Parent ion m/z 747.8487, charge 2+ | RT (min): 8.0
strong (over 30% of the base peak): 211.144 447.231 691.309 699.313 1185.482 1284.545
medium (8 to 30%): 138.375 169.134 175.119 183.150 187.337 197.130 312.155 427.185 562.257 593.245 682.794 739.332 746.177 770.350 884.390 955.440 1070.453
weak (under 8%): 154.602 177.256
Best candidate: LPVDDANAHDGSQR, 99%
Modified residues: none
Formula: C60H95N21O24
Matched intensity: 90%
Bond coverage: 11 of 13
Protein's organism: Myxococcus xanthus
Assigned peaks: internal PV-28 at 169.13, y1 at 175.12, a2 at 183.15, internal PV at 197.13, b2 at 211.14, internal PVD at 312.16, y4 at 447.23, y5 at 562.26, y11(2+) at 593.25, y13-17(2+) at 682.79, y13(2+) at 691.31, y6 at 699.31, precursor-17(2+) at 739.33, y7 at 770.35, y8 at 884.39, y9 at 955.44, y10 at 1070.45, y11 at 1185.48, y12 at 1284.55

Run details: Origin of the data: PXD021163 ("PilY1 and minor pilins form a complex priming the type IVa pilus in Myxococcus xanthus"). Species sampled: Myxococcus xanthus DK 1622. The proteins underwent trypsin digestion. Run on Q Exactive.